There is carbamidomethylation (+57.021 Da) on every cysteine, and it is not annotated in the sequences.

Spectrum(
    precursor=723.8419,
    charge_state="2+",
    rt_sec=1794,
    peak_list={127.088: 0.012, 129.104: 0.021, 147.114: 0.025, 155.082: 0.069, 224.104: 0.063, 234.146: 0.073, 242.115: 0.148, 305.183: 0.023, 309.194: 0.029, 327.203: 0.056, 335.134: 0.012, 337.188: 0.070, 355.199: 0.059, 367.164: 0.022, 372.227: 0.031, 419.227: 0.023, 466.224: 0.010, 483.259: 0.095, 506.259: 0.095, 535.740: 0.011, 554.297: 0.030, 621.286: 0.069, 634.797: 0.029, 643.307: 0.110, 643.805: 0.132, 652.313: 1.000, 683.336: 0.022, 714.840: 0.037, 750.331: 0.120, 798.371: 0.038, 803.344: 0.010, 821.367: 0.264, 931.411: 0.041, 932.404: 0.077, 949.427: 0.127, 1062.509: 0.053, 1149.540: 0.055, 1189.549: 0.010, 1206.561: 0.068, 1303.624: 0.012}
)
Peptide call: [Acetyl]-TPGSLQAEDSNASK - near certain, 99%
Theoretical neutral mass: 1445.6634 Da | Mass error: +4.0 ppm | Cleavages seen: 13 of 13 | Protein: Prickle-like protein 4 (PRICKLE4, Q2TBC4) | Position in protein: 325-338 | Taxon: Homo sapiens | Precursor neutral mass: 1445.669 Da
Peaks accounted for:
  147.11 y(1)
  234.15 y(2)
  305.18 y(3)
  419.23 y(4)
  506.26 y(5)
  621.29 y(6)
  750.33 y(7)
  821.37 y(8)
  949.43 y(9)
  1062.51 y(10)
  1149.54 y(11)
  1206.56 y(12)
  1303.62 y(13)
  652.31 y(13) 2+
  129.10 y(1)-H2O
  931.41 y(9)-H2O
  932.40 y(9)-NH3
  1189.55 y(12)-NH3
  643.31 y(13)-H2O 2+
  643.81 y(13)-NH3 2+
  367.16 b(4)-H2O
  714.84 p-H2O 2+
  127.09 internal-PG-CO
  155.08 internal-PG
  224.10 internal-PGS-H2O
  242.12 internal-PGS
  355.20 internal-PGSL
  483.26 internal-PGSLQ
  554.30 internal-PGSLQA

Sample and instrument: Source species: Homo sapiens. The protease used was trypsin. The fragments were produced by HCD.